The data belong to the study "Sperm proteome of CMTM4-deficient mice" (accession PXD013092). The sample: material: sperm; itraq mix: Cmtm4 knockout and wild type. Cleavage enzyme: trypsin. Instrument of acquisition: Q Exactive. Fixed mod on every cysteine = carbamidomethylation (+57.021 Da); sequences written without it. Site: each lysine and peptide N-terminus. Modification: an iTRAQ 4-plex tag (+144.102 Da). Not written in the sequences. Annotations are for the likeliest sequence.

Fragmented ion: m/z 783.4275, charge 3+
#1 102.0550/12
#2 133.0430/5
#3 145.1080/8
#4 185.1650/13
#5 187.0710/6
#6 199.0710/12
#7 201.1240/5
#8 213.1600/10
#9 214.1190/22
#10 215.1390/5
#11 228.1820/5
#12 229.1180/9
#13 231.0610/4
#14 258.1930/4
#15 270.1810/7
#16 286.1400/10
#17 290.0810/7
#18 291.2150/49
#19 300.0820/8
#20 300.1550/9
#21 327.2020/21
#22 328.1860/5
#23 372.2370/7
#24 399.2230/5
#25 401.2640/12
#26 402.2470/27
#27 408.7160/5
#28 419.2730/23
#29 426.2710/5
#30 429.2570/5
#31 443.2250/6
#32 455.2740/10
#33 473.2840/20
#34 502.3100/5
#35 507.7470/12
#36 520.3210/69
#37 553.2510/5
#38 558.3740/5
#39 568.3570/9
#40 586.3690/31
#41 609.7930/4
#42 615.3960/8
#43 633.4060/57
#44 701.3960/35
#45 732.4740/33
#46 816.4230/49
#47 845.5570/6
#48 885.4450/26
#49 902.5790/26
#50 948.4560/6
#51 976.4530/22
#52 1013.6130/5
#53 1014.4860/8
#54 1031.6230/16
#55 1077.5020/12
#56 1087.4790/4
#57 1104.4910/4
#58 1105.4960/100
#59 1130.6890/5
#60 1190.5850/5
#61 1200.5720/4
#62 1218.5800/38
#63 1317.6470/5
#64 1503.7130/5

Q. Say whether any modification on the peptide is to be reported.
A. No, none to report.

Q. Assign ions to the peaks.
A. 102.06 is Imm-E; 133.04 is Imm-C(cam); 145.11 is whole tag; 185.17 is internal LV-CO; 187.07 is internal EG; 201.12 is internal ID-CO; 213.16 is internal LV; 215.14 is internal TI; 229.12 is internal ID; 231.06 is internal DD; 258.19 is b1; 270.18 is internal GLV; 286.14 is internal VEG; 290.08 is internal CE; 291.22 is y1; 300.16 is internal EGL; 372.24 is b3; 399.22 is internal LVEG; 401.26 is y2-H2O; 402.25 is y2-NH3; 419.27 is y2; 455.27 is b4-H2O; 473.28 is b4; 502.31 is y3-H2O; 520.32 is y3; 558.37 is a5; 568.36 is b5-H2O; 586.37 is b5; 615.40 is y4-H2O; 633.41 is y4; 701.40 is b6; 732.47 is y5; 816.42 is b7; 845.56 is y6; 902.58 is y7; 948.46 is a8; 976.45 is b8; 1013.61 is y8-H2O; 1031.62 is y8; 1077.50 is a9; 1087.48 is b9-H2O; 1105.50 is b9; 1130.69 is y9; 1190.59 is a10; 1200.57 is b10-H2O; 1218.58 is b10; 1317.65 is b11; 1503.71 is b13

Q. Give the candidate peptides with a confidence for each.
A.
1) LGGTIDDCELVEGLVLTQK (prob. 0.99)

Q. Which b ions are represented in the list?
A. b1, b3, b4, b5, b6, b7, b8, b9, b10, b11 and b13.